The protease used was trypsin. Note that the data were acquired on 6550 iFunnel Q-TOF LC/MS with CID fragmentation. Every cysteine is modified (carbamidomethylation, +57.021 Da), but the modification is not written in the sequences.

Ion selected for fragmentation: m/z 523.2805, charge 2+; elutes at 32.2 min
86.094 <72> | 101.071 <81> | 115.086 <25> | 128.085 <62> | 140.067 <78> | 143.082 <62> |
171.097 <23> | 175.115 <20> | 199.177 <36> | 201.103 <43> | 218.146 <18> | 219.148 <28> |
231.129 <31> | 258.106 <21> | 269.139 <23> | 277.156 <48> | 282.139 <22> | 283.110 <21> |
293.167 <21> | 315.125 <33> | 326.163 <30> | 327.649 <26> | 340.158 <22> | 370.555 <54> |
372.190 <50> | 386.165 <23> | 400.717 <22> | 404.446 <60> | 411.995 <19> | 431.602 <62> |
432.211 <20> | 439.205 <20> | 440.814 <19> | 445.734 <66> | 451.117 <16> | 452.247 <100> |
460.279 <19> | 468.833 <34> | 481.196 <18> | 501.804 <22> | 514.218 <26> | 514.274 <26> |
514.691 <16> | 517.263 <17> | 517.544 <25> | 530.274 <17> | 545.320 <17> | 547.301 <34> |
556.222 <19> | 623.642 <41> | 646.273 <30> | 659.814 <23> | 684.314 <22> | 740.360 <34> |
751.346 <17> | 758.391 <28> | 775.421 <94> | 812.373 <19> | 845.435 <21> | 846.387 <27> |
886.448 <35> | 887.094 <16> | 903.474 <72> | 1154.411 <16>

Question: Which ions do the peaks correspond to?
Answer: 218.146 is y2, 460.279 is y4, 547.301 is y5, 775.421 is y7, 903.474 is y8, 452.247 is y8^2, 143.082 is b2, 386.165 is b4, 530.274 is y5-17, 758.391 is y7-17, 886.448 is y8-17, 115.086 is a2, 514.274 is precursor-18^2, 86.094 is immonium L/I, 101.071 is immonium Q

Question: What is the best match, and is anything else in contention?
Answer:
  AAQDLSEIAK (0.99)

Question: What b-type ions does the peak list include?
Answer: b2 and b4.

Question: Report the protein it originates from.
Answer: Protein FATTY ACID EXPORT 3 (L484_012021, W9QS60, Morus notabilis), residues 155 to 164.

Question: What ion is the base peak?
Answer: You are looking at y8^2 at m/z 452.247, which corresponds to the last 8 residues (QDLSEIAK), charge 2+.

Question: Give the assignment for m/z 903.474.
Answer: The m/z 903.474 peak is y8, meaning the last 8 residues (QDLSEIAK), charge 1+.